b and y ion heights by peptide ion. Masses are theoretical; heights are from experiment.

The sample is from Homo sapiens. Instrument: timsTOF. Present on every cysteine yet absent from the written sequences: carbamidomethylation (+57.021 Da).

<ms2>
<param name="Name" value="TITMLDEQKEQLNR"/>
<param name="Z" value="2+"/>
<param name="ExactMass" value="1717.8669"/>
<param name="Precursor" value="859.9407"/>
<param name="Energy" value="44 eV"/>
<peak_mz>289.162 316.187 560.311 659.347 787.442 915.501 1044.543 1159.570 1403.695 1544.762</peak_mz>
<abundance>62 56 58 100 52 42 49 30 21 34</abundance>
<ion>"y2" "b3" "b5" "y5" "y6" "y7" "y8" "y9" "y11" "b13"</ion>
</ms2>

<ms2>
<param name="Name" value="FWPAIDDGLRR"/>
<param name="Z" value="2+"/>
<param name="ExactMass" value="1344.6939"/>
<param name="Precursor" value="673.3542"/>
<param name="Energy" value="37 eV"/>
<peak_mz>334.155 501.326 502.245 616.353 731.379 915.501 1012.553 1171.589</peak_mz>
<abundance>100 38 70 58 74 64 88 99</abundance>
<ion>"b2" "y4" "b4" "y5" "y6" "y8" "y9" "b10"</ion>
</ms2>

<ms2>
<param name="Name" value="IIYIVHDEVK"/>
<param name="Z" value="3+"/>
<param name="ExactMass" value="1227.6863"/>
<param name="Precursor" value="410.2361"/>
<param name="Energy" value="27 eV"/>
<peak_mz>246.181 314.158 363.693 375.224 420.235 490.251 501.766 558.308 627.310 726.378 839.462 1002.525</peak_mz>
<abundance>42 23 63 40 76 100 68 34 75 73 61 32</abundance>
<ion>"y2" "y5++" "y6++" "y3" "y7++" "y4" "y8++" "y9++" "y5" "y6" "y7" "y8"</ion>
</ms2>

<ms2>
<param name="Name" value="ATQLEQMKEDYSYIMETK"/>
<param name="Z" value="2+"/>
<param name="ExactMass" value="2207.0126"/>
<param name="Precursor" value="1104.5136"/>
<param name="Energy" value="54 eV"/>
<peak_mz>301.151 377.203 508.244 543.277 621.328 671.336 802.376 871.423 930.471 1034.486 1174.541 1278.556 1406.651 1537.691</peak_mz>
<abundance>100 85 46 45 54 46 62 68 98 11 11 70 72 68</abundance>
<ion>"b3" "y3" "y4" "b5" "y5" "b6" "b7" "y7" "b8" "y8" "b10" "y10" "y11" "y12"</ion>
</ms2>

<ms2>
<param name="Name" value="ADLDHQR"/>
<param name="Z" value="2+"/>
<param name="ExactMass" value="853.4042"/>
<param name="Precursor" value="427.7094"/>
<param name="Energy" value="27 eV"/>
<peak_mz>415.182 440.236 555.263 668.347 680.300 783.374</peak_mz>
<abundance>38 87 100 31 10 43</abundance>
<ion>"b4" "y3" "y4" "y5" "b6" "y6"</ion>
</ms2>

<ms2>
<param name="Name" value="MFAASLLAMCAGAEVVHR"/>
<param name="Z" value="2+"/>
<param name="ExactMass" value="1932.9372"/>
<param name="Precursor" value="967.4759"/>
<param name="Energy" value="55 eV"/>
<peak_mz>312.178 350.153 411.246 421.190 508.222 510.315 621.307 639.357 710.394 767.416 805.428 838.453 936.468 998.484 1129.524 1200.561 1313.645 1426.729</peak_mz>
<abundance>41 100 46 29 62 22 43 63 25 39 20 36 43 64 13 36 12 20</abundance>
<ion>"y2" "b3" "y3" "b4" "b5" "y4" "b6" "y5" "y6" "y7" "b8" "y8" "b9" "y9" "y10" "y11" "y12" "y13"</ion>
</ms2>

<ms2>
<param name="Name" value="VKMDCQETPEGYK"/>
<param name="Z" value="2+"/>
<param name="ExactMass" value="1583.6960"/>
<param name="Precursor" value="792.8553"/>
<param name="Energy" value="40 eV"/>
<peak_mz>359.211 593.293 951.442 1111.472 1226.499</peak_mz>
<abundance>100 86 92 38 34</abundance>
<ion>"b3" "y5" "y8" "y9" "y10"</ion>
</ms2>

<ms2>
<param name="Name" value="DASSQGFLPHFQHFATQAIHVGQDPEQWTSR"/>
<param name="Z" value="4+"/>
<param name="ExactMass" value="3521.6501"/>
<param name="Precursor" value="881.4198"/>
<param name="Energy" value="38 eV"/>
<peak_mz>262.151 361.135 546.215 602.273 651.807 693.284 720.337 806.368 806.379 812.397 876.427 903.421 903.432 926.950 962.469 1036.003 1042.503 1104.533 1160.567 1203.539 1302.607</peak_mz>
<abundance>54 100 49 94 35 49 87 13 41 74 32 42 49 40 60 37 34 46 39 15 7</abundance>
<ion>"y2" "b4" "b6" "y10++" "y11++" "b7" "y12++" "b8" "y6" "y14++" "y15++" "b9" "y7" "y16++" "y17++" "y18++" "b19++" "y19++" "b21++" "y10" "y11"</ion>
</ms2>